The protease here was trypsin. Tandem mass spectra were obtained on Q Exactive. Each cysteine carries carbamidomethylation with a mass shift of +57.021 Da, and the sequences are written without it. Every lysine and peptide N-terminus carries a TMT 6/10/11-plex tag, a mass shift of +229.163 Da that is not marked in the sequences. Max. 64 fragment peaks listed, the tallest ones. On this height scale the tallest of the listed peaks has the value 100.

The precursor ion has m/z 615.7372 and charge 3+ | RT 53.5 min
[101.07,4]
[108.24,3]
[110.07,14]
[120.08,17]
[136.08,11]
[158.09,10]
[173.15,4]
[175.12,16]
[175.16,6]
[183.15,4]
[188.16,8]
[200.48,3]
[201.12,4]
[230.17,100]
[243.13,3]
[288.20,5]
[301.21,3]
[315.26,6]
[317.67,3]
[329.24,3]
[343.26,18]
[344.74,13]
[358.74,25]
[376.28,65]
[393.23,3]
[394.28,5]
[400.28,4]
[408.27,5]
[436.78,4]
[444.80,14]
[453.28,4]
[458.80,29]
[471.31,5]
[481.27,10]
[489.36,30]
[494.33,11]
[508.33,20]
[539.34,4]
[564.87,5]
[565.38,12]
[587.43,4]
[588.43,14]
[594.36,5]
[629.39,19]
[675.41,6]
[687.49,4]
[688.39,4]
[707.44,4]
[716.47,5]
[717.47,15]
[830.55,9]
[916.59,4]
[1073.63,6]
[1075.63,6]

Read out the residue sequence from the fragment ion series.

Charge 3+ and m/z 615.7372 put the neutral mass of the precursor at 1844.190 Da.

y ladder from the C-terminus, baseline water + proton = 19.018:
y1 376.28: +357.26 = K(+229.16)
y2 489.36: +113.08 = L/I
y3 588.43: +99.07 = V
y4 717.47: +129.04 = E
y5 830.55: +113.08 = L/I
From the last y ion up to MH+: 1014.65 = an unassigned stretch

b ions read from the N-terminal end; the starting point is a proton (1.007):
b1 587.43: +586.42 = K(+229.16) with the terminal +229.16
b2 716.47: +129.04 = E
b4 916.59: +200.12 = tentatively L/I + S, or T + V, order unknown

Across the two ladders, b 916.59 to the complement of y 830.55: 99.06 = V

Combined: KE[gap 200.12]VLEVLK. These steps give only the mass of each gap. Any L could be I.

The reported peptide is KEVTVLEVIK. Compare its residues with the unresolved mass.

200.12: VT, 200.116 by calculation
Whole peptide: calculated 1844.196 Da, measured 1844.190.

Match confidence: firm
Matched peaks: int. VT (201.12) | whole tag (230.17) | int. LE (243.13) | b2++ (358.74) | y1 (376.28) | b3++ (408.27) | b4++ (458.80) | y2 (489.36) | b5++ (508.33) | b6++ (564.87) | y8++ (565.38) | b1 (587.43) | y3 (588.43) | b7++ (629.39) | b2 (716.47) | y4 (717.47) | y5 (830.55) | b4 (916.59)